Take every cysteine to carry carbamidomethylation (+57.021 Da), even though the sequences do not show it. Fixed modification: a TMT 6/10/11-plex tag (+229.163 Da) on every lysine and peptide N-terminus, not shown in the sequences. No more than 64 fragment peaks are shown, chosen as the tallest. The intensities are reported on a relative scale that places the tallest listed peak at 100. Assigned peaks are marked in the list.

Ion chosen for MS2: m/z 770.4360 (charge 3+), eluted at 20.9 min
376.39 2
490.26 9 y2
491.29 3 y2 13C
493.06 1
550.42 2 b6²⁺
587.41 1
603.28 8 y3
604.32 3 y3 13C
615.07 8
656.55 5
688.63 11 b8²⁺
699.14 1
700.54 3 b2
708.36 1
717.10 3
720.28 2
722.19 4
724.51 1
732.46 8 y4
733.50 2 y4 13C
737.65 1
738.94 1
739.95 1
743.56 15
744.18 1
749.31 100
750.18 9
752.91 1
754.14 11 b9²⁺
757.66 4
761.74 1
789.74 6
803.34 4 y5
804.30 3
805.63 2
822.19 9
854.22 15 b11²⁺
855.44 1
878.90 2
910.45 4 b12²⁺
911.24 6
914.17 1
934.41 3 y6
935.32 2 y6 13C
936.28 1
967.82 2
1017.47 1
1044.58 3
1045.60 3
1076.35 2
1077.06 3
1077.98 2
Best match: KLPSQSEM(+15.99)MAEINK (probable)
Modified residues: oxidation on M8; Formula: C91[13C]12H176N21[15N]3O30S2; Monoisotopic mass: 2308.2739 Da; Precursor mass error: +5.3 ppm; Share of listed intensity explained: 29%; Backbone bonds with an ion: 7 of 13; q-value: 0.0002; Protein: Flavin-containing monooxygenase 5 (Fmo5, P97872); Organism: Mus musculus; Observed mass: 2308.286 Da; Residues the ladder does not order: K1-L2, P3-S6, E7-M8, N13-K14

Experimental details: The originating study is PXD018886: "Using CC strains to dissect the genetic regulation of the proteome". The biological source of the sample is Mus musculus. Conditions of this sample: material: liver; strain: Collaborative Cross inbred strains (mixed); mixed: 10 Collaborative Cross mice of both sexes plus pooled reference channel. Cleavage enzyme: trypsin. The measurements used Orbitrap Fusion Lumos as the mass spectrometer and CID for fragmentation. MS2 resolution: low (0.5 m/z tolerance).